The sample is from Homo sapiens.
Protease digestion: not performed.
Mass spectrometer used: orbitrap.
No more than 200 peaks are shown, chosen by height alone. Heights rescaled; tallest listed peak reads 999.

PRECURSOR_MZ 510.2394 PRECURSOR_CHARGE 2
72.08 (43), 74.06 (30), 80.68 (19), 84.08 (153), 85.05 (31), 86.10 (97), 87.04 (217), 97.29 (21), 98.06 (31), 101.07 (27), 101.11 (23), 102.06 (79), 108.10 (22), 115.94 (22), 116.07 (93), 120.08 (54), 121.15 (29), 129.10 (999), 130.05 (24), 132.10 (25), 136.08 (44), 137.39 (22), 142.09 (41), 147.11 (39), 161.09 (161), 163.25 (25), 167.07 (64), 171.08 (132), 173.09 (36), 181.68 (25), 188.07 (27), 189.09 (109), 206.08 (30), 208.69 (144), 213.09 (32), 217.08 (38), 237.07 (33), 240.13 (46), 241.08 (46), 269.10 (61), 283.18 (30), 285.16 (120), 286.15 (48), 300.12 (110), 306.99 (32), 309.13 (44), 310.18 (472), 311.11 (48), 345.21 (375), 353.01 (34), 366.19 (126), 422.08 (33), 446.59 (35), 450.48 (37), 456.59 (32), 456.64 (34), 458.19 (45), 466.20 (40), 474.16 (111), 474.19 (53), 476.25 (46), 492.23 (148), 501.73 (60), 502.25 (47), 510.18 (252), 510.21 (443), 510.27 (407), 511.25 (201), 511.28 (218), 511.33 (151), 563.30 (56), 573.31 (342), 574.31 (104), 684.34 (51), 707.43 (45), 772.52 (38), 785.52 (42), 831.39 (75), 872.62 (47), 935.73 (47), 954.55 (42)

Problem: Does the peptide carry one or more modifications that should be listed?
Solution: No, nothing to report.

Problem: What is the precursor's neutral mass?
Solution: It is 1018.464 Da, since (m/z − 1.00728) × 2 gives that value.

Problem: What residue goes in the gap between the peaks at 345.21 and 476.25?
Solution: The gap comes to 131.04. The residue that fits is methionine (M), residue mass 131.04.

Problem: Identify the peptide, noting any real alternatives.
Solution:
1. STEEPMPTK (99%)

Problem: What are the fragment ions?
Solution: 74.06 = imm. T, 84.08 = imm. K-NH3, 101.11 = imm. K, 102.06 = imm. E, 129.10 = y1-H2O, 147.11 = y1, 161.09 = a2, 171.08 = b2-H2O, 189.09 = b2, 300.12 = b3-H2O, 345.21 = y3, 476.25 = y4, 573.31 = y5, 574.31 = y5 13C, 684.34 = y6-H2O, 831.39 = y7